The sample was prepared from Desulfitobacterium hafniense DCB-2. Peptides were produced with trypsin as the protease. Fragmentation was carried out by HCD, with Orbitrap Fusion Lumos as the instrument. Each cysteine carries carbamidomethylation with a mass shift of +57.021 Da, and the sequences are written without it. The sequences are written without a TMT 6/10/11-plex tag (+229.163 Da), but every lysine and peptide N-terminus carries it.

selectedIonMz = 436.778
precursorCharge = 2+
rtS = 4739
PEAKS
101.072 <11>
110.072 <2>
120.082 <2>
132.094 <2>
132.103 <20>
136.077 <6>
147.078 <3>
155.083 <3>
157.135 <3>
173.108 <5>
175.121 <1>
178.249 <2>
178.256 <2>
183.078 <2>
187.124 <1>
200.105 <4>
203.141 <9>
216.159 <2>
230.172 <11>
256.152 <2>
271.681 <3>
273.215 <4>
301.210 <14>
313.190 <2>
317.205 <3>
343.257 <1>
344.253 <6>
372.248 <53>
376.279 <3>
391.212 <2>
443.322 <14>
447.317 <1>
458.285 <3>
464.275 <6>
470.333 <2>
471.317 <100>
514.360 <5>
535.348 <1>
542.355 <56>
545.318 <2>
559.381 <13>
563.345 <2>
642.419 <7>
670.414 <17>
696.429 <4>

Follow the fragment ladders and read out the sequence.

For the precursor at m/z 436.778 in charge state 2+, the neutral mass is 871.541 Da.

b ions in order from the N-terminus, measured from a proton (1.007):
b1 301.210: +300.203 = A with the terminal +229.16
b2 372.248: +71.038 = A
b3 471.317: +99.069 = V
b4 542.355: +71.038 = A
b5 670.414: +128.059 = Q
Last b -> MH+ - H2O (whole peptide): 184.12 = a gap, perhaps A + L/I

Together the steps give AAVAQ<184.12>, with each open stretch written as its mass.

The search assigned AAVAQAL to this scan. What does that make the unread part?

The gap of 184.12 is AL, calculated 184.121.
Whole peptide: calculated 871.533 Da, measured 871.541.

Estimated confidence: 99%
Identified fragments: 471.317 b(3) | 542.355 b(4) | 372.248 b(2) | 132.103 y(1) | 670.414 b(5) | 301.210 b(1) | 443.322 a(3) | 230.172 intact tag | 101.072 immonium Q | 203.141 y(2) | 642.419 a(5) | 344.253 a(2) | 514.360 a(4) | 200.105 internal AQ | 273.215 a(1) | 313.190 y(3)-H2O